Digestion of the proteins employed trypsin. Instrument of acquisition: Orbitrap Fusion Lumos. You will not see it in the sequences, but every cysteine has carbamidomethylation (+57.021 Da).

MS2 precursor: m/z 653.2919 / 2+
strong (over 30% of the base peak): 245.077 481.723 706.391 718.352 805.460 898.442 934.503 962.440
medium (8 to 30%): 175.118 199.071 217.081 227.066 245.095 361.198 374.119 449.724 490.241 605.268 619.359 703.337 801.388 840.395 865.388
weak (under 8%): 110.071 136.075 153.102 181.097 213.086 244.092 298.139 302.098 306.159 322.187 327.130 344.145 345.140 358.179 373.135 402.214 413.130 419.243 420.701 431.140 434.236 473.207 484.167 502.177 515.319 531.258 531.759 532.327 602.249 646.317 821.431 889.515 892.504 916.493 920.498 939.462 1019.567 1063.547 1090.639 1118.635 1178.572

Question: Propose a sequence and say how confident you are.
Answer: EDVPM[Oxidation]LDEWR (almost certain)

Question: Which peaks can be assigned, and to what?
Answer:
y1	175.118
a2	217.081
b2-H2O	227.066
b2	245.077
int. PM[Oxidation]	245.095
b3	344.145
int. PM[Oxidation]L	358.179
y2	361.198
y7-CH4SO 2+	449.724
int. PM[Oxidation]LD	473.207
y7 2+	481.723
y3	490.241
y8 2+	531.258
int. PM[Oxidation]LDE	602.249
y4	605.268
y5	718.352
y6-CH4SO	801.388
y6	865.388
y7-CH4SO	898.442
y7	962.440
Probably mixed in: AGDEEVSSILMR, charge 2, m/z 653.82; its peaks: b3 244.092, y2 306.159, b4 373.135, y3 419.243, b5 502.177, y4 532.327, y5 619.359, y6 706.391, y7 805.460, y8 934.503, y9 1063.547, y10 1178.572